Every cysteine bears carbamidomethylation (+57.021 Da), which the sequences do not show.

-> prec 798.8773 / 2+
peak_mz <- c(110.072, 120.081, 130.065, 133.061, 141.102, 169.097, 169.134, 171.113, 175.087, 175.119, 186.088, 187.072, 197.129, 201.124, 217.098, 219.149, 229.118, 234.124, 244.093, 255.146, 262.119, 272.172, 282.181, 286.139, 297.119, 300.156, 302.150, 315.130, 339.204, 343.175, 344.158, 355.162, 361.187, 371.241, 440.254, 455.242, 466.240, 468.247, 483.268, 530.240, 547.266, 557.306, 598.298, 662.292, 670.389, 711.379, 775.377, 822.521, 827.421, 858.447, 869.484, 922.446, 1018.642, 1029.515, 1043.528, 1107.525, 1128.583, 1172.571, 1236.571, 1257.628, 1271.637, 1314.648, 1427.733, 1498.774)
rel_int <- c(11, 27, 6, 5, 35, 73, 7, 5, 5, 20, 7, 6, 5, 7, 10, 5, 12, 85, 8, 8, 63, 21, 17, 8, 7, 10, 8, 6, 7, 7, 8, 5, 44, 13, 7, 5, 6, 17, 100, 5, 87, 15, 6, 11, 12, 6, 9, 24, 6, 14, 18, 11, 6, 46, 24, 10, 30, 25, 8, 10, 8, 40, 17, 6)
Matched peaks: 175.119 -> y1; 547.266 -> y4; 662.292 -> y5; 775.377 -> y6; 922.446 -> y7; 1107.525 -> y9; 1236.571 -> y10; 262.119 -> b2; 361.187 -> b3; 483.268 -> y4-CH4SO; 530.240 -> y4-NH3; 598.298 -> y5-CH4SO; 711.379 -> y6-CH4SO; 858.447 -> y7-CH4SO; 1043.528 -> y9-CH4SO; 1172.571 -> y10-CH4SO; 1271.637 -> y11-CH4SO; 343.175 -> b3-H2O; 344.158 -> b3-NH3; 234.124 -> a2; 286.139 -> VEG internal; 297.119 -> EGQ-H2O internal; 315.130 -> EGQ internal; 120.081 -> imm F
Top candidate: NFVEGQFLDPM[Oxidation]QR (prob. 99%)
Chemical formula: C70H105N19O22S; Calculated monoisotopic mass: 1595.7402 Da; Cleavages seen: 8 of 12; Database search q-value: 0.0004; Order not shown by the fragments: N1-F2, G5-Q6, P10-Q12

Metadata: Species listed for the study: Spodoptera frugiperda and Trichoplusia ni. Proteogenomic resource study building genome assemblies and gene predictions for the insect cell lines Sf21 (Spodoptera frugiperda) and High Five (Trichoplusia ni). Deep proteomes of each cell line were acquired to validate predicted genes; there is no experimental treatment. Experimental condition: strain: Sf21; material: cells; extract: tryptic peptides, high pH reversed-phase prefractionated; method: MaxQuant Andromeda peak list, HCD FTMS. Proteins were digested with trypsin. Charge deconvolution was applied to those fragments whose charge was readable.